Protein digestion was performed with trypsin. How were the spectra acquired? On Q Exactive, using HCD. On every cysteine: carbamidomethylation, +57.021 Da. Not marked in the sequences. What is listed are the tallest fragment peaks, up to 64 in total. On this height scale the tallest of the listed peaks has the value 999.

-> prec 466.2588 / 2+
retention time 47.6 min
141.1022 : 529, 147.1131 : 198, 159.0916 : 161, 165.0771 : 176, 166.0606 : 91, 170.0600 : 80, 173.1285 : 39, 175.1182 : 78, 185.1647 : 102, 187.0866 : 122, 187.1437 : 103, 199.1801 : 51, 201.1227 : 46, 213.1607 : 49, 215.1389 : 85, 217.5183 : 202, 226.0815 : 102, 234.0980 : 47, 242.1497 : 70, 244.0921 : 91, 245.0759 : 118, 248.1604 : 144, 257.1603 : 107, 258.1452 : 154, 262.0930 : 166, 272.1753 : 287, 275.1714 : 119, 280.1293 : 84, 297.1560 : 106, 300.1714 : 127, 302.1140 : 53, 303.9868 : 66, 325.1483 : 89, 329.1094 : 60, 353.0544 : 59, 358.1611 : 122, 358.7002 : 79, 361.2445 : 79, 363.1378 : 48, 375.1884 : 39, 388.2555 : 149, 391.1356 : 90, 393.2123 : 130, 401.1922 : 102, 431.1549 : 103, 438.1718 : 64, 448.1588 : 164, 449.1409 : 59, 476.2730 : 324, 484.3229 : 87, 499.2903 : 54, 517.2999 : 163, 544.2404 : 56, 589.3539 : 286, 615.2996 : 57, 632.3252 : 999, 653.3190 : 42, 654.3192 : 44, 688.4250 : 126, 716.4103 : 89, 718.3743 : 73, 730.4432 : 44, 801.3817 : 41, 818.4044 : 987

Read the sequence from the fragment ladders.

The 2+ precursor ion, m/z 466.2588, has neutral mass 930.503 Da.

y-ion ladder, read starting at the C-terminus, from H2O plus a proton (19.018):
y1 147.1131: +128.0953 = K
y2 248.1604: +101.0473 = T
y3 361.2445: +113.0841 = L/I
y4 476.2730: +115.0285 = D
y5 589.3539: +113.0809 = L/I
y6 688.4250: +99.0711 = V
Gap from the last y ion to MH+: 243.09 = a gap, perhaps D + Q, or E + N, or G + W

These steps get as far as [243.09]VLDLTK, leaving the gaps open. Each L may be isoleucine.

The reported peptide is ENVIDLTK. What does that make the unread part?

EN weighs 243.086, for the gap of 243.09.
The whole peptide comes to 930.502 Da, against 930.503 measured.

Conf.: very high
Fragment ions:
ion	m/z
y1	147.1131
b2-H2O	226.0815
b2	244.0921
y2	248.1604
b3-H2O	325.1483
y3	361.2445
y4	476.2730
y5	589.3539
y6	688.4250